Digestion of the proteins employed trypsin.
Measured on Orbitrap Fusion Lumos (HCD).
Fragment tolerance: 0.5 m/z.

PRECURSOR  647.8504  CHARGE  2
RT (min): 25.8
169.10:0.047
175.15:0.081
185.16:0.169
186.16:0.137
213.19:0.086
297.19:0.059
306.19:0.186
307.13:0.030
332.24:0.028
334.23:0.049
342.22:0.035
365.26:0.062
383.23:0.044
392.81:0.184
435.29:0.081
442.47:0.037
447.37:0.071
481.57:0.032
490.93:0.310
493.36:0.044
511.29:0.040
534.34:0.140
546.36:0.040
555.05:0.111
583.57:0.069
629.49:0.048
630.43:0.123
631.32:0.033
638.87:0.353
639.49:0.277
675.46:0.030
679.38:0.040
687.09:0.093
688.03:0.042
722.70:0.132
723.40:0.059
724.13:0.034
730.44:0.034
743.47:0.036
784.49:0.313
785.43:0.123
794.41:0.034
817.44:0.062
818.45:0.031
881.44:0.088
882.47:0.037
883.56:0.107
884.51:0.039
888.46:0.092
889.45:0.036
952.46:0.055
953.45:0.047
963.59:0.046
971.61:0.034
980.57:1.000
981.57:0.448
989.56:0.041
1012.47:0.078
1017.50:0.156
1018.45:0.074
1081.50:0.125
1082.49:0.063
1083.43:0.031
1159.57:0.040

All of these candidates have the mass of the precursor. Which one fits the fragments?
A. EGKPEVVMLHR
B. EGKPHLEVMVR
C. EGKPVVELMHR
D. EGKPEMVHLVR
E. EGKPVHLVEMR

EGKPVHLVEMR, listed as E. Matching the b and y ions to the spectrum gives 8 for A, 8 for B, 10 for C, 8 for D and 14 for E.

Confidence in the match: high
Identified fragments: y8 980.57, y8 isotope 981.57, prec-H2O^2 638.87, y6 784.49, y8^2 490.93, y2 306.19, y6^2 392.81, y4 534.34, b6-H2O or y5-NH3 630.43, y6 isotope 785.43, y9^2 555.05, y7 883.56, y3 435.29, y1 175.15, y10^2 583.57, b3-H2O 297.19, y5-H2O 629.49, b2-H2O 169.10, y8-NH3 963.59, b5-H2O 493.36, b9 989.56, b5 511.29, y7 isotope 884.51, y7^2 442.47, b7-H2O 743.47, b9-H2O 971.61